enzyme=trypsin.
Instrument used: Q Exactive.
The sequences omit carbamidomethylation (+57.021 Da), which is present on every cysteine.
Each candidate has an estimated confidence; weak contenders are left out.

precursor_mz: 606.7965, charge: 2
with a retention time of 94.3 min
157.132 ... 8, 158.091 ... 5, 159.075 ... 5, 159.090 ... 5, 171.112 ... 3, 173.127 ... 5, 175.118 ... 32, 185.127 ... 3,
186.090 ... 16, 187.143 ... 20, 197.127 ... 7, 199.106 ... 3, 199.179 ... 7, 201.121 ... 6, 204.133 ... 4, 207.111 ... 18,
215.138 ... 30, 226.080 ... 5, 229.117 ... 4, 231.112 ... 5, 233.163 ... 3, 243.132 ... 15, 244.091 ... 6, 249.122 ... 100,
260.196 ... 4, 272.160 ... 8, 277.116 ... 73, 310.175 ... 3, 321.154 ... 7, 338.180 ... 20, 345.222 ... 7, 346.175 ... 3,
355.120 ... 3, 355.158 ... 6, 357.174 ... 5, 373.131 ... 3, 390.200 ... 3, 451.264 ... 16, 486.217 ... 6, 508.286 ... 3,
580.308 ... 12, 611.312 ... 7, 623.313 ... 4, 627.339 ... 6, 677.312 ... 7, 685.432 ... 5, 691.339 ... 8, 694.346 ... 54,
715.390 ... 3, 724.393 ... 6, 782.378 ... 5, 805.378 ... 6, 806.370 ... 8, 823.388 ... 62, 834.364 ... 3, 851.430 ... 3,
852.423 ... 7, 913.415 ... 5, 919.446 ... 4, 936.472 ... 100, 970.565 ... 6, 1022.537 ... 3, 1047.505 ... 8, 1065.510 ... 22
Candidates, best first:
1. FELENELYR (prob. 0.99)
Elemental formula: C55H81N13O18
Monoisotopic mass: 1211.5823 Da
Mass error: -3.1 ppm
Matched intensity: 71%
Bond coverage: 8 of 8
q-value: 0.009
Precursor neutral mass: 1211.578 Da
Order not shown by the fragments: none
Peak annotations:
157.132 ... 8 [?], 158.091 ... 5 [y(1)-NH3], 159.075 ... 5 [?], 159.090 ... 5 [?], 171.112 ... 3 [?], 173.127 ... 5 [?], 175.118 ... 32 [y(1)], 185.127 ... 3 [?],
186.090 ... 16 [?], 187.143 ... 20 [?], 197.127 ... 7 [?], 199.106 ... 3 [?], 199.179 ... 7 [?], 201.121 ... 6 [?], 204.133 ... 4 [?], 207.111 ... 18 [?],
215.138 ... 30 [internal-EL-CO], 226.080 ... 5 [internal-EN-H2O], 229.117 ... 4 [?], 231.112 ... 5 [?], 233.163 ... 3 [?], 243.132 ... 15 [internal-EL], 244.091 ... 6 [internal-EN], 249.122 ... 100 [a(2)],
260.196 ... 4 [?], 272.160 ... 8 [?], 277.116 ... 73 [b(2)], 310.175 ... 3 [?], 321.154 ... 7 [y(2)-NH3], 338.180 ... 20 [y(2)], 345.222 ... 7 [?], 346.175 ... 3 [?],
355.120 ... 3 [internal-ENE-H2O], 355.158 ... 6 [?], 357.174 ... 5 [internal-LEN], 373.131 ... 3 [internal-ENE], 390.200 ... 3 [b(3)], 451.264 ... 16 [y(3)], 486.217 ... 6 [internal-ELEN], 508.286 ... 3 [?],
580.308 ... 12 [y(4)], 611.312 ... 7 [?], 623.313 ... 4 [?], 627.339 ... 6 [?], 677.312 ... 7 [?], 685.432 ... 5 [?], 691.339 ... 8 [?], 694.346 ... 54 [y(5)],
715.390 ... 3 [?], 724.393 ... 6 [?], 782.378 ... 5 [?], 805.378 ... 6 [y(6)-H2O], 806.370 ... 8 [?], 823.388 ... 62 [y(6)], 834.364 ... 3 [?], 851.430 ... 3 [?],
852.423 ... 7 [?], 913.415 ... 5 [?], 919.446 ... 4 [y(7)-NH3], 936.472 ... 100 [y(7)], 970.565 ... 6 [?], 1022.537 ... 3 [?], 1047.505 ... 8 [y(8)-H2O], 1065.510 ... 22 [y(8)]